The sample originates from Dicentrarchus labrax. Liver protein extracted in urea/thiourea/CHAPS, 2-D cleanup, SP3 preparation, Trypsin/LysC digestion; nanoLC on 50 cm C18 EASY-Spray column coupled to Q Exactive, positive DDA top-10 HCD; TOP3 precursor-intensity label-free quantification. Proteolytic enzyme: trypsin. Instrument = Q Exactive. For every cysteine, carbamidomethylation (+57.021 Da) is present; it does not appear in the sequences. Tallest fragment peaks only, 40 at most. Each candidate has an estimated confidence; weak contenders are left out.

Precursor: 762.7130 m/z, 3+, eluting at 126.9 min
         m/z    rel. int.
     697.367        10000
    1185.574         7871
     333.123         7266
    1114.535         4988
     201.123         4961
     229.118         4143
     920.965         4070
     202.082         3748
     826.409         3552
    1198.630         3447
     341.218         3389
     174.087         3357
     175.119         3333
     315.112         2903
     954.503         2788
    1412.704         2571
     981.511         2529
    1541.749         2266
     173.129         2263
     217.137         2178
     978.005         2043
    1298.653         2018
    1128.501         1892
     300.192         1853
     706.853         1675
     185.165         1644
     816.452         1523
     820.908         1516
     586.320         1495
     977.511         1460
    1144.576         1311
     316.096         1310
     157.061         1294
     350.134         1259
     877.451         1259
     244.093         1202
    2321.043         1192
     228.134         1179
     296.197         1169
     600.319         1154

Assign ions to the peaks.
697.367 [y5], 1185.574 [y9], 333.123 [b3], 1114.535 [y8], 201.123 [IS internal], 229.118 [VE internal], 920.965 [y15^2], 202.082 [b2], 826.409 [y6], 174.087 [a2], 175.119 [y1], 315.112 [b3-H2O], 954.503 [y7], 1412.704 [y11], 1541.749 [y12], 173.129 [IS-CO internal], 978.005 [y16^2 iso1], 1298.653 [y10], 300.192 [SLV internal], 706.853 [y11^2], 820.908 [y13^2], 977.511 [y16^2], 316.096 [b3-NH3], 877.451 [y14^2], 244.093 [EN internal], 228.134 [NL internal], 600.319 [y4]

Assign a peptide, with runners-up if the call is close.
#1 NSMISLVENLACKEPYYVR 0.99

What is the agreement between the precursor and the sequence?
The expected m/z is 762.7134, making the error -0.5 ppm.

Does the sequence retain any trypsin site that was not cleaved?
Missed sites: 1, after K13.